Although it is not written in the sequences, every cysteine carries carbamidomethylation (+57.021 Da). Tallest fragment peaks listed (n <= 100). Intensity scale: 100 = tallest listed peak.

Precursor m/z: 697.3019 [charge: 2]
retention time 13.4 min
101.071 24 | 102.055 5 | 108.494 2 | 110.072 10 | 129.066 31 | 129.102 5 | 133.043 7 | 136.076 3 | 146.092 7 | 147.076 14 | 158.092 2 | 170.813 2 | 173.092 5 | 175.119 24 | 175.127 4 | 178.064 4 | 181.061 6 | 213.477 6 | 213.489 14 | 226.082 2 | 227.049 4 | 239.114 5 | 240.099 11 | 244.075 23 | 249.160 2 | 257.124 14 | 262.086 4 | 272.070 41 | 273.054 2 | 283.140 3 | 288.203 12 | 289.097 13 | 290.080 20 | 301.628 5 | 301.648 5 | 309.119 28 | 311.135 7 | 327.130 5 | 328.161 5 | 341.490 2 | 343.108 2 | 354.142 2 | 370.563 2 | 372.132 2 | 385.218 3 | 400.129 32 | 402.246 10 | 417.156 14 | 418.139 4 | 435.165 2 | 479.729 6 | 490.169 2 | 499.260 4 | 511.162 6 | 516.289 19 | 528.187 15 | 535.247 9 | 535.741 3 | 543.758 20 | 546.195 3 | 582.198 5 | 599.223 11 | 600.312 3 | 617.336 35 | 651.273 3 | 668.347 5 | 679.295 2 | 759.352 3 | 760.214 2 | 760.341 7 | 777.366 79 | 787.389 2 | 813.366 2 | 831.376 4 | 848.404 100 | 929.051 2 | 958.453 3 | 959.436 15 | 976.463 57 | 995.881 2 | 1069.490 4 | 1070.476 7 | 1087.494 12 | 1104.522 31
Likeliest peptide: ECQQACTNNIR - 99%
Modified residues: only the fixed ones | Error: +1.3 ppm | Cleavages seen: 9 of 10 | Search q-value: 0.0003 | Taxon: Xenopus laevis | Measured neutral mass: 1392.589 Da | Order taken from the database: E1-C2
Assignments: y7+ (848.40); y6+ (777.37); y8+ (976.46); b2-H2O+ (272.07); y5+ (617.34); b3-H2O+ (400.13); y9+ (1104.52); y1+ (175.12); immonium Q (101.07); b2+ (290.08); y9-H2O++ (543.76); y4+ (516.29); b4-H2O+ (528.19); y8-NH3+ (959.44); internal-QQ (257.12); internal-CQQ (417.16); internal-CQ (289.10); y9-NH3+ (1087.49); y2+ (288.20); b5-H2O+ (599.22); y3+ (402.25); y6-NH3+ (760.34); immonium C(cam) (133.04); y8-H2O++ (479.73); a1+ (102.06); internal-QQA (328.16); y4-NH3+ (499.26); a2+ (262.09); b3+ (418.14); y7-NH3+ (831.38); y6-H2O+ (759.35); y8-H2O+ (958.45); y5-NH3+ (600.31); y3-NH3+ (385.22); b4+ (546.20); y1-NH3+ (158.09); internal-CTNN (490.17)

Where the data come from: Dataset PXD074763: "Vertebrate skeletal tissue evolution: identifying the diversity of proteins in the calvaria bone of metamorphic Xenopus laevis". The origin of the sample is Xenopus laevis. Experimental condition: material: calvaria bone (frontoparietal); time: stage NF60 (metamorphic tadpole). Digested with trypsin. Measured on Q Exactive HF-X (HCD).